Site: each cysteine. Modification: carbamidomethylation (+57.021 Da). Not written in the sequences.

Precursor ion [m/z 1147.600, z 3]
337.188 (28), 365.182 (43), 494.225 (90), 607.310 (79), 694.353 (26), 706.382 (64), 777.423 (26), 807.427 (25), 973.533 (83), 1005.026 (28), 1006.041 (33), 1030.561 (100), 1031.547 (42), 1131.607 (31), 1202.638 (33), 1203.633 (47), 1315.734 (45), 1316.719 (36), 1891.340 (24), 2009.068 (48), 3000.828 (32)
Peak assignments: 973.533 y9 | 1030.561 y10 +G | 1131.607 y11 +T | 1202.638 y12 +A | 1315.734 y13 +I | 2009.068 y20 | 1005.026 y20^2 | 365.182 b4 | 494.225 b5 +E | 607.310 b6 +L | 706.382 b7 +V | 777.423 b8 +A | 337.188 a4 | 1203.633 y12 iso1
Proposed sequence: [Gln->pyro-Glu]-QPGVELVAGEVEQLPEDGPVVIATGPLTSDALTR (90%)
PTMs: cyclisation to pyroglutamate on the N-terminus | Monoisotopic mass: 3439.7722 Da | Intensity explained: 77% | Backbone bonds with an ion: 11 of 33 | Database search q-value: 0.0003 | Protein: Methylenetetrahydrofolate--tRNA-(uracil-5-)-methyltransferase TrmFO (trmFO, Q9S449) | Position in protein: 115-148 | Organism: Myxococcus xanthus | Precursor neutral mass: 3439.778 Da | Residues the ladder does not order: Q1-V4, G9-L14, P15-V21, P26-R34

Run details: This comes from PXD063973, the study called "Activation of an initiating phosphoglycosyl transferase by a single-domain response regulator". Biological source: Myxococcus xanthus DK 1622. Recorded for this sample: strain: DK1622 background; material: cells. Cleavage enzyme: trypsin. Note that the data were acquired on Orbitrap Exploris 480 with HCD fragmentation.